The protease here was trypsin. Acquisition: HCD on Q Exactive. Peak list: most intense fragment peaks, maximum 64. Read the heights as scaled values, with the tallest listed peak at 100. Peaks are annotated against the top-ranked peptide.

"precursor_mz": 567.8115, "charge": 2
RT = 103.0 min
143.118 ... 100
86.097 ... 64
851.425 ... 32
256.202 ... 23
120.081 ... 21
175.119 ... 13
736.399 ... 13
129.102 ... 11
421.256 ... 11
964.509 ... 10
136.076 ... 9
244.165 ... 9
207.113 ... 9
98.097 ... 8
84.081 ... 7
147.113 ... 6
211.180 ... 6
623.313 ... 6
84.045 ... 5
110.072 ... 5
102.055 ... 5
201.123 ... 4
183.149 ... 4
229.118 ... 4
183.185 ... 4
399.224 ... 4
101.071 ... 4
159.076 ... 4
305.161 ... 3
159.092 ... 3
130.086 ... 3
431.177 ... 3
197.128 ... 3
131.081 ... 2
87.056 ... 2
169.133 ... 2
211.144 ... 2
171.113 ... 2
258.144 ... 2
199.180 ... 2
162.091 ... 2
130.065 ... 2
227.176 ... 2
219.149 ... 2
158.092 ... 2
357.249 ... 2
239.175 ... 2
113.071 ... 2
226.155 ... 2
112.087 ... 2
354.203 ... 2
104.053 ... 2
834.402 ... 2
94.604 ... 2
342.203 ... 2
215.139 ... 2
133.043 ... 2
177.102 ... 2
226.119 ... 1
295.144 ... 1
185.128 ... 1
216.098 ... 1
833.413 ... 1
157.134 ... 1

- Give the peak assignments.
  - a1, 143.12
- imm L/I, 86.10
- y7, 851.43
- a2, 256.20
- imm F, 120.08
- y1, 175.12
- y6, 736.40
- y3, 421.26
- y8, 964.51
- y5, 623.31
- internal IS, 201.12
- internal ID, 229.12
- b3, 399.22
- y2-NH3, 305.16
- internal DISD, 431.18
- b1, 171.11
- y1-NH3, 158.09
- imm R-NH3, 112.09
- y7-NH3, 834.40
- internal IDI, 342.20
- y7-H2O, 833.41

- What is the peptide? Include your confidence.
  * (cam)-IIDISDVFR | fairly confident

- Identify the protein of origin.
  Aspartate--tRNA ligase, mitochondrial (DARS2, Q6PI48), residues 341 to 349.

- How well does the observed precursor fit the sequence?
  Theoretical m/z = 567.8113, thus error = +0.3 ppm.

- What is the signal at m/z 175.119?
  m/z 175.119 is y1: the last residue (R), charge 1+.

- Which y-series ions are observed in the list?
  y1, y3, y5, y6, y7 and y8.